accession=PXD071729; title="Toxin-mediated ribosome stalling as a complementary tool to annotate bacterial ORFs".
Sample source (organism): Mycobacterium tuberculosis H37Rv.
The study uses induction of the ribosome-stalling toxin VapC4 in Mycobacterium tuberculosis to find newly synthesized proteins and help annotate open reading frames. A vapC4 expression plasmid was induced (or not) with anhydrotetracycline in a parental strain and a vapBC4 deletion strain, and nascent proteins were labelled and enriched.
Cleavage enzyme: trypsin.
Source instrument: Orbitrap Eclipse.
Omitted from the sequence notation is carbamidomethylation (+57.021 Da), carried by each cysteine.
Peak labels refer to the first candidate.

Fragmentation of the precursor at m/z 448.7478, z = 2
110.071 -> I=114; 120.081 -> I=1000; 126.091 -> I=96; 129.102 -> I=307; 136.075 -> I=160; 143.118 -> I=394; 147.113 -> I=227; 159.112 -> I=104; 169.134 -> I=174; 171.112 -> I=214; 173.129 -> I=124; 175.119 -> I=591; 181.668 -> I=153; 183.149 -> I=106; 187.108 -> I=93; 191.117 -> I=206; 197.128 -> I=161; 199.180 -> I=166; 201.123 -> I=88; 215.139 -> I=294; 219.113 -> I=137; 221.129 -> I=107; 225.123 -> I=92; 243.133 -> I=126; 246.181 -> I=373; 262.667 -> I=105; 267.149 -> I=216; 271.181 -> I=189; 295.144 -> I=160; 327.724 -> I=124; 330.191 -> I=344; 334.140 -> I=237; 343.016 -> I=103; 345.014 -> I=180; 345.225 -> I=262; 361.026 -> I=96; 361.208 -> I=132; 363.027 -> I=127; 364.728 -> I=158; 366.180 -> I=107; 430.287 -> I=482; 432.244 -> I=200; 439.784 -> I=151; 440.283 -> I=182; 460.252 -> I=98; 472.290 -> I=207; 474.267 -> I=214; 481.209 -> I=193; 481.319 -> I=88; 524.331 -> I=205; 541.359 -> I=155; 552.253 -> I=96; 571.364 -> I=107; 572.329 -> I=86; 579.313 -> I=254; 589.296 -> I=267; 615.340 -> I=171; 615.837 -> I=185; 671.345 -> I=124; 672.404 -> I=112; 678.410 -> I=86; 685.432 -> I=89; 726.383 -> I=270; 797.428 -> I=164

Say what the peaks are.
147.113,y1 +K
246.181,y2 +V
361.208,y3 +D
432.244,y4 +A
579.313,y5 +F
726.383,y6 +F
171.112,b2 +VA
129.102,y1-H2O
143.118,a2
334.140,int FAD
366.180,int AFF
481.209,int FFAD
120.081,imm. F

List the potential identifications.
VAFFADVK
Posterior probability: 0.99
Not ruled out: none

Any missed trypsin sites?
None present.

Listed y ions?
y1, y2, y3, y4, y5 and y6.